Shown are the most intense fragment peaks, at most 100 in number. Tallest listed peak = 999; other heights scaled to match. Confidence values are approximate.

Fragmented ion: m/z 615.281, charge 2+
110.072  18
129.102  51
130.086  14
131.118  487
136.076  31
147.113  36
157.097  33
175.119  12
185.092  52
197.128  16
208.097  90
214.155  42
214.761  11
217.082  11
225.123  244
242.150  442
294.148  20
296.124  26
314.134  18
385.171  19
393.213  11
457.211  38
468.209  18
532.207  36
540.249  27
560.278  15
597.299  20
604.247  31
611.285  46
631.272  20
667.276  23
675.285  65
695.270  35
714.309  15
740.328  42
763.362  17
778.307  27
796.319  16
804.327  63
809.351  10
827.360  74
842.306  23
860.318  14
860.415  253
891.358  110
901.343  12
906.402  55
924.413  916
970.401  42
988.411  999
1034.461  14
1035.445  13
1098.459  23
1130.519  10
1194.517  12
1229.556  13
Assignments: 147.113 (y1), 294.148 (y2), 457.211 (y3), 604.247 (y4), 675.285 (y5), 804.327 (y6), 891.358 (y7), 988.411 (y8), 242.150 (b2), 129.102 (y1-18), 130.086 (y1-17), 393.213 (y3-64), 540.249 (y4-64), 611.285 (y5-64), 740.328 (y6-64), 827.360 (y7-64), 924.413 (y8-64), 970.401 (y8-18), 1098.459 (y9-18), 225.123 (b2-17), 214.155 (a2), 1229.556 (p), 157.097 (internal-PS-28), 185.092 (internal-PS), 217.082 (internal-SE), 296.124 (internal-PSE-18), 314.134 (internal-PSE), 385.171 (internal-PSEA), 532.207 (internal-PSEAM(+15.99)), 695.270 (internal-PSEAM(+15.99)Y), 136.076 (immonium Y)
Possible peptides: {"LQPSEAM(+15.99)YM(+15.99)K": 0.99}
PTMs: oxidation on M7 and oxidation on M9
Chemical formula: C52H84N12O18S2
Calculated mass: 1228.5468 Da
Intensity explained: 75%
Bond coverage: 8 of 9
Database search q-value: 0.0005
Precursor neutral mass: 1228.547 Da
Order not shown by the fragments: L1-Q2

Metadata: In terms of species, the sample is from Nicotiana benthamiana. The study isolates plant Cajal bodies from Nicotiana benthamiana leaves by fluorescence-activated nuclei and particle sorting of coilin-GFP-labelled particles and profiles them by label-free proteomics against nuclear input and negative-control samples. TurboID proximity labelling with Cajal body proteins as baits, against free TurboID, complements the isolated proteome. The deposited runs are search-engine peak list partitions, each pooling spectra from all samples of one experiment. Sample details: material: leaf; extract: streptavidin-enriched biotinylated proteins; treatment: biotin labelling; method: Q Exactive HF, top7; pooled peak list. The proteins had been digested by trypsin. Peaks come from MaxQuant's processed lists, in which most multiply charged fragments are given as 1+.